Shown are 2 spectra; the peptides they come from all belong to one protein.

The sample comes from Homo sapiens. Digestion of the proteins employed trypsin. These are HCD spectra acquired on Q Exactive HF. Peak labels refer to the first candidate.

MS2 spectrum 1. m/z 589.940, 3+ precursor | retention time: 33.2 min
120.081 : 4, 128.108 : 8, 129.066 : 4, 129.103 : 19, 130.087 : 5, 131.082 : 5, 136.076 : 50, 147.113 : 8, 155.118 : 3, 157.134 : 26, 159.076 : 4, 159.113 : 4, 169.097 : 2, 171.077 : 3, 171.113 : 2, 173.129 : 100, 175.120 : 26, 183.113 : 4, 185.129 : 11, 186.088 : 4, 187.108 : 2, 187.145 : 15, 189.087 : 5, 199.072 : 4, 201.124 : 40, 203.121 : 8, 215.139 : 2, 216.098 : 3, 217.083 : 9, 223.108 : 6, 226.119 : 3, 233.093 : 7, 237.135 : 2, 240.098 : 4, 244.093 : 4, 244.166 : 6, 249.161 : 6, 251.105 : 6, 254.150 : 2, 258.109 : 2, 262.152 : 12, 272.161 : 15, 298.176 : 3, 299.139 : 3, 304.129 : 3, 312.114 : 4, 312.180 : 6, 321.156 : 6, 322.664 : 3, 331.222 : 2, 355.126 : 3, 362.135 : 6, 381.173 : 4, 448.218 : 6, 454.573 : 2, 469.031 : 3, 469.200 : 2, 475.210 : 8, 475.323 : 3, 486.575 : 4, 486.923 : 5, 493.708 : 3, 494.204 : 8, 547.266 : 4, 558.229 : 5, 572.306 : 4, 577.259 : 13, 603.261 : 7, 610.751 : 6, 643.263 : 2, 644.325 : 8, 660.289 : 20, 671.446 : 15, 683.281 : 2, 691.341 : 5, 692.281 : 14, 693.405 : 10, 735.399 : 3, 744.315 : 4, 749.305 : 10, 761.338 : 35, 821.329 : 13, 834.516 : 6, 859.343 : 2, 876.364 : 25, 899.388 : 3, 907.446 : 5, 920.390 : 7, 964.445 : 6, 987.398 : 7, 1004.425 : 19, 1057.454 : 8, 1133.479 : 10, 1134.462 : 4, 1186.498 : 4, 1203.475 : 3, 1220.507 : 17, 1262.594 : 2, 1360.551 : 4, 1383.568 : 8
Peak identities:
  173.129 a2
  136.076 imm(Y)
  201.124 b2
  761.338 y6
  157.134 int AI-28
  175.120 y1
  876.364 y7
  660.289 y5
  1004.425 y8
  1220.507 y10
  272.161 b3
  692.281 y11^2
  185.129 int AI
  1133.479 y9
  217.083 int SE
  475.210 y3
  494.204 y8-17^2
  1383.568 y11
  987.398 y8-17
  233.093 int YS-18
  251.105 int YS
  312.180 y2
  223.108 int YS-28
  610.751 y10^2
  244.166 a3
  558.229 y9-18^2
  189.087 int SE-28
  131.082 int TG-28
  199.072 int SE-18
  159.076 int TG
  381.173 y6^2
  244.093 int QD
  186.088 int GQ
  240.098 int EQ-18
  183.113 b2-18
  744.315 y6-17
  1203.475 y10-17
  493.708 y8-18^2
  216.098 int QD-28
  683.281 y11-18^2
  254.150 b3-18
  643.263 y5-17
  171.113 int VA
  258.109 int EQ
  859.343 y7-17
Best candidate: TVAIYSEQDTGQM[+31.9898]HR (prob. 90%)

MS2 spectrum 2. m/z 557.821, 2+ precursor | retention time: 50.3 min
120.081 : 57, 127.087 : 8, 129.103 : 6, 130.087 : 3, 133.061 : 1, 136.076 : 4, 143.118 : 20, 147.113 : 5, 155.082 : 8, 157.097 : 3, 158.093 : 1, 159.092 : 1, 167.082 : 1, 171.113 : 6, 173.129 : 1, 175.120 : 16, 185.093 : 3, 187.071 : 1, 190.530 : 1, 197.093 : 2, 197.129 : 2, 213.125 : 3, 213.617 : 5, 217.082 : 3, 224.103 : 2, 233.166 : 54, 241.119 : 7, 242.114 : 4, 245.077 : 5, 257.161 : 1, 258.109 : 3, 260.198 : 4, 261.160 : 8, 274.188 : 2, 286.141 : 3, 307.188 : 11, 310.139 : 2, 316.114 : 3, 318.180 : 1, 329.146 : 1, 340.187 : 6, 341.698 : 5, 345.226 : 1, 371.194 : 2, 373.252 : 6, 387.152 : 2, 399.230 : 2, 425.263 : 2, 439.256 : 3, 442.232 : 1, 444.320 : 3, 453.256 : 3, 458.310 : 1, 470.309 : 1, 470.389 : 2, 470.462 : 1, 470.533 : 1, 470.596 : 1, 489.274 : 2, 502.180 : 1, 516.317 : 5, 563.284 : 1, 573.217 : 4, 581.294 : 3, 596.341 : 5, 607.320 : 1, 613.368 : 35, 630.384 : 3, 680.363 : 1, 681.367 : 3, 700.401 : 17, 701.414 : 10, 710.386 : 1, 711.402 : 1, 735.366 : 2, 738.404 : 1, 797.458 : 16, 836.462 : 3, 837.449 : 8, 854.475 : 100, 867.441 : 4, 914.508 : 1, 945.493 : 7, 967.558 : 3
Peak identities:
  854.475 y8
  120.081 imm(F)
  233.166 a2
  613.368 y5
  143.118 int IG-28
  700.401 y6
  797.458 y7
  175.120 y1
  307.188 y5^2
  155.082 int GP
  127.087 int GP-28
  261.160 b2
  837.449 y8-17
  241.119 int PE[+14.0157]
  171.113 int IG
  340.187 int PE[+14.0157]V
  373.252 y3
  516.317 y4
  341.698 y6-18^2
  596.341 y5-17
  242.114 int GPS
  185.093 int PS
  157.097 int PS-28
  439.256 int PE[+14.0157]VV
  836.462 y8-18
  213.125 int PE[+14.0157]-28
  967.558 y9
  274.188 y2
  399.230 y7^2
  224.103 int GPS-18
  167.082 int PS-18
  158.093 y1-17
  318.180 b3
  257.161 y2-17
Best candidate: FIGPSPE[+14.0157]VVR (prob. 90%)

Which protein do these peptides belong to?
Pyruvate carboxylase, mitochondrial (PC, P11498).

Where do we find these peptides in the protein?
TVAIYSEQDTGQMHR (63-77), FIGPSPEVVR (138-147).

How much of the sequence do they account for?
Residue count: 25 covered of 1178 total (2%).